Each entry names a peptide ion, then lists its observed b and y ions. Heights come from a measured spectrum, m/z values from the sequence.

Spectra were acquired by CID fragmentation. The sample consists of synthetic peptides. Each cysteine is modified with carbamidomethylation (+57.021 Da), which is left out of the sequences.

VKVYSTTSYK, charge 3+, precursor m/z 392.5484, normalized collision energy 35
147.113	4	y1
199.108	2	y3^2+
228.171	7	b2
245.655	5	b4^2+
249.632	30	y4^2+
289.171	11	b5^2+
300.155	23	y5^2+
310.176	7	y2
327.239	1	b3
339.695	26	b6^2+
343.671	10	y6^2+
397.208	35	y3
425.203	5	y7^2+
433.735	1	b8^2+
474.737	14	y8^2+
490.302	10	b4
498.256	100	y4
515.266	4	b9^2+
538.785	35	y9^2+
577.334	14	b5
599.304	21	y5
678.382	13	b6
686.336	7	y6
779.430	1	b7

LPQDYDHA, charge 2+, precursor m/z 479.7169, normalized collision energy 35
211.144	6	b2
227.114	4	y2
253.106	1	y4^2+
310.619	2	y5^2+
342.141	2	y3
374.648	6	y6^2+
423.175	100	y7^2+
435.193	29	b7^2+
454.230	4	b4
505.204	6	y4
620.231	8	y5
732.320	4	b6
748.290	17	y6
845.342	4	y7

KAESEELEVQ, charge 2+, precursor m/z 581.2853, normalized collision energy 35
246.145	22	y2
329.182	3	b3
375.187	5	y3
416.214	2	b4
458.717	5	b8^2+
488.271	8	y4
508.251	17	b9^2+
545.257	8	b5
617.314	5	y5
674.299	9	b6
746.357	1	y6
787.383	20	b7
833.389	3	y7
916.426	62	b8
1015.494	100	b9

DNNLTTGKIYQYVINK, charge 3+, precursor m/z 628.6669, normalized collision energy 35
230.077	23	b2
261.156	12	y2
318.689	1	y5^2+
344.120	3	b3
374.240	20	y3
382.719	4	y6^2+
457.204	4	b4
464.250	20	y7^2+
473.308	21	y4
479.254	9	b9^2+
520.792	10	y8^2+
558.252	4	b5
560.785	12	b10^2+
584.840	12	y9^2+
613.351	11	y10^2+
636.372	31	y5
659.299	2	b6
706.346	11	b12^2+
714.398	5	y12^2+
716.321	2	b7
755.880	8	b13^2+
764.430	32	y6
770.940	100	y13^2+
812.422	11	b14^2+
827.962	93	y14^2+
844.416	6	b8
869.444	4	b15^2+
927.493	19	y7
957.500	12	b9
1040.578	3	y8
1120.563	1	b10

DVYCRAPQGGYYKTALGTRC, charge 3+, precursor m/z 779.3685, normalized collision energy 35
247.113	1	y4^2+
335.150	4	y2
378.166	3	b3
436.197	7	y3
453.745	18	y8^2+
493.219	69	y4
495.727	7	b8^2+
524.237	3	b9^2+
535.277	13	y9^2+
538.197	3	b4
552.748	10	b10^2+
606.303	72	y5
616.808	4	y10^2+
634.280	25	b11^2+
645.319	6	y11^2+
673.830	21	y12^2+
677.340	100	y6
694.298	31	b5
715.812	13	b12^2+
737.859	13	y13^2+
765.335	49	b6
786.385	18	y14^2+
821.904	22	y15^2+
830.383	58	b14^2+
862.388	4	b7
865.901	19	b15^2+
899.954	16	y16^2+
906.483	60	y8
922.443	16	b16^2+
950.954	3	b17^2+
979.970	31	y17^2+
990.446	36	b8
1001.478	3	b18^2+
1047.468	13	b9
1061.501	58	y18^2+
1069.546	28	y9
1079.529	16	b19^2+
1104.489	27	b10
1232.609	4	y10
1267.552	51	b11
1289.631	3	y11
1346.652	7	y12
1430.616	43	b12
1558.711	4	b13

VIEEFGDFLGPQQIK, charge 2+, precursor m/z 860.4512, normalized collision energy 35
260.197	1	y2
342.202	2	b3
388.255	3	y3
471.245	4	b4
613.367	30	y5
618.313	8	b5
625.332	1	y11^2+
670.388	100	y6
675.335	3	b6
689.854	2	y12^2+
754.375	15	y13^2+
783.472	21	y7
790.362	9	b7
810.917	2	y14^2+
930.541	11	y8
937.430	17	b8
1045.568	7	y9
1050.514	55	b9
1102.589	21	y10
1107.536	19	b10
1249.658	10	y11
1332.647	5	b12
1378.700	4	y12
1460.706	6	b13
1507.743	2	y13
1573.790	8	b14

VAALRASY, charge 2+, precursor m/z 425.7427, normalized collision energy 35
171.113	25	b2
182.081	26	y1
335.206	6	b7^2+
340.690	23	y6^2+
669.404	47	b7
680.373	100	y6

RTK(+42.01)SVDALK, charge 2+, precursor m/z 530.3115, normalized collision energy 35
260.197	7	y2
331.234	48	y3
365.198	3	b6^2+
400.717	6	b7^2+
428.262	4	b3
446.261	4	y4
457.259	2	b8^2+
515.294	4	b4
545.329	1	y5
614.362	6	b5
632.361	2	y6
729.389	100	b6
800.426	60	b7
802.467	2	y7
903.515	2	y8
913.510	73	b8